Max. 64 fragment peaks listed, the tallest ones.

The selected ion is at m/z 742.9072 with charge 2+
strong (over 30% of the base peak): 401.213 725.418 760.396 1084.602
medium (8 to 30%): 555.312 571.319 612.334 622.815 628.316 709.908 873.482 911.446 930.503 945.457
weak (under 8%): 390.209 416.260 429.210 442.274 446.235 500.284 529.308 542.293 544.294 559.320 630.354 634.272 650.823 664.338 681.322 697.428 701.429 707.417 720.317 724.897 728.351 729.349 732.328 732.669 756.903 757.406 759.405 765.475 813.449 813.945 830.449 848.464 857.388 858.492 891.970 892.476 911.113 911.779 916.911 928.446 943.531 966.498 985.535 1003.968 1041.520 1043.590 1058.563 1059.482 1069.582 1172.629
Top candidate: GALEALGLPYVPER [0.90]
Modified residues: none | Elemental formula: C68H109N17O20 | Theoretical neutral mass: 1483.8035 Da | Precursor mass error: -2.4 ppm | Share of listed intensity explained: 60% | Precursor neutral mass: 1483.800 Da | Order not shown by the fragments: G1-A5, P9-Y10, P12-R14
Identified fragments: 401.213 y3; 500.284 y4; 555.312 b6; 612.334 b7; 697.428 a8; 725.418 b8; 760.396 y6; 873.482 y7; 930.503 y8; 985.535 b10; 1043.590 y9; 1084.602 b11

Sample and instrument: The digesting enzyme was trypsin. Mass spectrometer LTQ Orbitrap Velos, fragmentation CID.